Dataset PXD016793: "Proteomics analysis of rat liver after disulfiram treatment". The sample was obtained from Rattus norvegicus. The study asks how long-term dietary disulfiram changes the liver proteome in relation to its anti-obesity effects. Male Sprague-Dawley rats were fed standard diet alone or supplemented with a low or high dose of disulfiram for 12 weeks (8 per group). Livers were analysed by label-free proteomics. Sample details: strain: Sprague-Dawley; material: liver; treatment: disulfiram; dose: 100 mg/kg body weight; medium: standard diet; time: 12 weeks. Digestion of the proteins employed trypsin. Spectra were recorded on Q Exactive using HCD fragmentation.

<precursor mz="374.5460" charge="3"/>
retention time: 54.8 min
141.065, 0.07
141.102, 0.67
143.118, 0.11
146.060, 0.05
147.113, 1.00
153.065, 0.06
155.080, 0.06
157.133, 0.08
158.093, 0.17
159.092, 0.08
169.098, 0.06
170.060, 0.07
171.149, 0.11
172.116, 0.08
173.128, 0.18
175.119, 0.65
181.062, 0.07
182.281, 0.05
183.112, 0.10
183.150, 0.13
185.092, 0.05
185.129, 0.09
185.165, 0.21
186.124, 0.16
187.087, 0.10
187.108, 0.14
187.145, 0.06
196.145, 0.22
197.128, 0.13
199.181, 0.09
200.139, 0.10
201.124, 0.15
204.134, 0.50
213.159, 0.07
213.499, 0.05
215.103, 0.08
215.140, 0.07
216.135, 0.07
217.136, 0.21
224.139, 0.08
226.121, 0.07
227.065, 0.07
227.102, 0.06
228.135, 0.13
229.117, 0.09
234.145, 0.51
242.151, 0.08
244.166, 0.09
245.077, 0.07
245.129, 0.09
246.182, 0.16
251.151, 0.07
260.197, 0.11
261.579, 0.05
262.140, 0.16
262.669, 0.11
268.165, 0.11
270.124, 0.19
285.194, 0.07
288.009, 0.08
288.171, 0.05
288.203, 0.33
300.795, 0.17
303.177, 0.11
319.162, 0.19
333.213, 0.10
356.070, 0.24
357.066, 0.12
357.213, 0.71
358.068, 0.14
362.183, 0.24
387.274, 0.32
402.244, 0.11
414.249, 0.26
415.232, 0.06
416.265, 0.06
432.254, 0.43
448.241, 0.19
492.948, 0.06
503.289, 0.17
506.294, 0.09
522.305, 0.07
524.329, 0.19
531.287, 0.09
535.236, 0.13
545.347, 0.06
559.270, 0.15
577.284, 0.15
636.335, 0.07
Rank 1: K[+57.0215]VFIEDVSK - 0.45; [+57.0215]-KVFIEDVSK - 0.45
Too few site-determining ions to place the modification firmly.
Neutral mass: 1120.616 Da
Labelled peaks for the leading candidate:
147.113 y1
234.145 y2
333.213 y3
448.241 y4
577.284 y5
285.194 b2
545.347 b4
216.135 y2-H2O
559.270 y5-H2O
268.165 b2-NH3
414.249 b3-H2O
415.232 b3-NH3